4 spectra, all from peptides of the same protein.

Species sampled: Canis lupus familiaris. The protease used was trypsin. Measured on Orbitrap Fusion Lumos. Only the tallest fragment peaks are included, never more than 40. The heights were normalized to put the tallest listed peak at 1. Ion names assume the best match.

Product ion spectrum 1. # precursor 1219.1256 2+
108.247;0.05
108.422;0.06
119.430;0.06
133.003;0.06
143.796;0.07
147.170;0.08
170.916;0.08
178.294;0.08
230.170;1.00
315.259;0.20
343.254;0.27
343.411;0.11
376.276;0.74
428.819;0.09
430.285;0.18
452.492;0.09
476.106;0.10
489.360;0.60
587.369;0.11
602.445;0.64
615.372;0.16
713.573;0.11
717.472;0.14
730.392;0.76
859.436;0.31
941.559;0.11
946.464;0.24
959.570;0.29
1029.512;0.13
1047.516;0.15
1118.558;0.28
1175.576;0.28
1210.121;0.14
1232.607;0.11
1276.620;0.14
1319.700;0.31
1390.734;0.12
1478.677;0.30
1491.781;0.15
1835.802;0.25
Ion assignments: 376.276 (y1), 489.360 (y2), 602.445 (y3), 717.472 (y4), 959.570 (y6), 1319.700 (y10), 1390.734 (y11), 1491.781 (y12), 343.254 (b1), 430.285 (b2), 615.372 (b4), 730.392 (b5), 859.436 (b6), 946.464 (b7), 1047.516 (b8), 1118.558 (b9), 1175.576 (b10), 1276.620 (b11), 1478.677 (b13), 1835.802 (b16), 941.559 (y6-H2O), 1029.512 (b8-H2O), 315.259 (a1), 587.369 (a4), 1210.121 (precursor-H2O++), 230.170 (cleaved tag)
Best hit: (+229.16)-LSGQDESTAGTSDQNDILK(+229.16)
How sure: 99%
Other possibilities: none in contention

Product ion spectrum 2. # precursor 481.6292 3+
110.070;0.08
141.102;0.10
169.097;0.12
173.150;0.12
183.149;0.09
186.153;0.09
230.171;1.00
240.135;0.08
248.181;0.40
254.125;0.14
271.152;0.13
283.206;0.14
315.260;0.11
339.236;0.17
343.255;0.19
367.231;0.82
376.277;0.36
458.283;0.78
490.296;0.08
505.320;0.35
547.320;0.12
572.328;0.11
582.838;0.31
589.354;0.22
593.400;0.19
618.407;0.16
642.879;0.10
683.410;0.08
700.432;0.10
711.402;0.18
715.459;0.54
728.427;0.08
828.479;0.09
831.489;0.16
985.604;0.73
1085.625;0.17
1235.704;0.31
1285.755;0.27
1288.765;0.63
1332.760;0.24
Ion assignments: 376.277 (y1), 505.320 (y2), 618.407 (y3), 715.459 (y4), 985.604 (y6), 343.255 (b1), 458.283 (b2), 572.328 (b3), 728.427 (b4), 711.402 (b4-NH3), 315.260 (a1), 700.432 (a4), 230.171 (cleaved tag)
Best hit: (+229.16)-IDNRPLEK(+229.16)
How sure: 99%
Other possibilities: none in contention

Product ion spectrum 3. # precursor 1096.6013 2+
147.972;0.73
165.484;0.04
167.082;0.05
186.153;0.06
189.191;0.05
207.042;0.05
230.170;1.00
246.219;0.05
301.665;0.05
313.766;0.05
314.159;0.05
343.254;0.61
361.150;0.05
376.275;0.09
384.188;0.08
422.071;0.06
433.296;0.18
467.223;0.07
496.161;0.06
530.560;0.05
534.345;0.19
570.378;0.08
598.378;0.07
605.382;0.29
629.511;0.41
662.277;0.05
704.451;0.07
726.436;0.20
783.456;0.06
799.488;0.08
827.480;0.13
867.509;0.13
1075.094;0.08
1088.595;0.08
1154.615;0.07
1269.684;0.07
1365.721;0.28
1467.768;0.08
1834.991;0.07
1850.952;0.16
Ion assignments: 376.275 (y1), 433.296 (y2), 534.345 (y3), 605.382 (y4), 704.451 (y5), 867.509 (y6), 1154.615 (y9), 1365.721 (y11), 343.254 (b1), 598.378 (b4), 726.436 (b5), 827.480 (b6), 570.378 (a4), 799.488 (a6), 384.188 (int. PSAQ), 662.277 (int. PNGTEY), 230.170 (cleaved tag)
Best hit: (+229.16)-LPSAQTPNGTEYVATGK(+229.16)
How sure: 99%
Other possibilities: none in contention

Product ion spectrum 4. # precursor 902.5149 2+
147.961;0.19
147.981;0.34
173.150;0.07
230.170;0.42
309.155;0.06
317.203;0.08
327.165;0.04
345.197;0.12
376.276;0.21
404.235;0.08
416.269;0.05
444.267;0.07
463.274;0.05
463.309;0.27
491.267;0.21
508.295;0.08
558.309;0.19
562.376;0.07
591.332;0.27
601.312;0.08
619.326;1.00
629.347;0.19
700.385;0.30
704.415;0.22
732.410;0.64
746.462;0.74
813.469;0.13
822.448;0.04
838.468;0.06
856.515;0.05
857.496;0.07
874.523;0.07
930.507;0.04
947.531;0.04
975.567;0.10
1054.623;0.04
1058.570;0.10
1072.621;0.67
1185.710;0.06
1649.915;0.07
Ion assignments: 376.276 (y1), 463.309 (y2), 562.376 (y3), 746.462 (y5), 874.523 (y6), 975.567 (y7), 1072.621 (y8), 1185.710 (y9), 317.203 (b1), 404.235 (b2), 491.267 (b3), 619.326 (b4), 732.410 (b5), 930.507 (b7), 1058.570 (b8), 856.515 (y6-H2O), 857.496 (y6-NH3), 601.312 (b4-H2O), 463.274 (a3), 591.332 (a4), 704.415 (a5), 309.155 (int. PTQ-H2O), 327.165 (int. PTQ), 230.170 (cleaved tag)
Best hit: (+229.16)-SSSQIPTQPSVSK(+229.16)
How sure: 99%
Other possibilities: none in contention

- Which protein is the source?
  Proline rich coiled-coil 2C (PRRC2C, A0A8C0SKS8).